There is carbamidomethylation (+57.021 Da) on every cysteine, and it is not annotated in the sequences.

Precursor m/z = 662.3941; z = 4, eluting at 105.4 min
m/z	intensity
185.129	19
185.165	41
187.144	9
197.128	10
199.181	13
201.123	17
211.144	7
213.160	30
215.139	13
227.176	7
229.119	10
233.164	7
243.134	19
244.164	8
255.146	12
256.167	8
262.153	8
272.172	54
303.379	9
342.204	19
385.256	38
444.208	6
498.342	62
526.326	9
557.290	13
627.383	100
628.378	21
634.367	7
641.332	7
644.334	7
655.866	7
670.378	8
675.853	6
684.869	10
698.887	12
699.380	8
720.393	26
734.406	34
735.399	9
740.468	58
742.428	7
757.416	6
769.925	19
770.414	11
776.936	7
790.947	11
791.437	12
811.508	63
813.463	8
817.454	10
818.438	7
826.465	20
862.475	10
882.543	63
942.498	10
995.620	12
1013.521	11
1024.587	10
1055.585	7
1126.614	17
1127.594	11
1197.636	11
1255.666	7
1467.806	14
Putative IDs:
1. LVELAGQSLLKDEALAIAALELLPR, very strong
Mods: none; Precursor mass error: +4.0 ppm; Backbone bonds with an ion: 15 of 24; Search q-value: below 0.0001; Observed mass: 2645.547 Da; Residues whose order the peaks leave open: L1-V2, L4-A5, G6-D12, P24-R25
Labelled peaks:
  185.129 internal LA
  185.165 a(2)
  199.181 internal LL-CO
  201.123 internal SL
  211.144 internal LP
  213.160 b(2)
  215.139 internal EL-CO
  227.176 internal LL
  229.119 internal VE
  243.134 internal EL
  255.146 y(2)-NH3
  256.167 internal ALA
  272.172 y(2)
  342.204 b(3)
  385.256 y(3)
  444.208 internal KDEA
  498.342 y(4)
  526.326 b(5)
  627.383 y(5)
  634.367 b(12)++
  698.887 b(13)++
  734.406 b(14)++
  740.468 y(6)
  790.947 b(15)++
  811.508 y(7)
  817.454 b(16)-H2O++
  826.465 b(16)++
  882.543 y(8)
  995.620 y(9)
  1467.806 b(14)

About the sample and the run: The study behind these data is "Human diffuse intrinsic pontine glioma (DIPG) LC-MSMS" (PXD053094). Sample species: Homo sapiens. The sample: material: anti-Flag immunoprecipitate from whole-cell lysate; extract: Flag affinity pull-down, SDS-PAGE gel bands. Digestion was done with trypsin. Fragmentation by HCD; spectra measured on Q Exactive HF.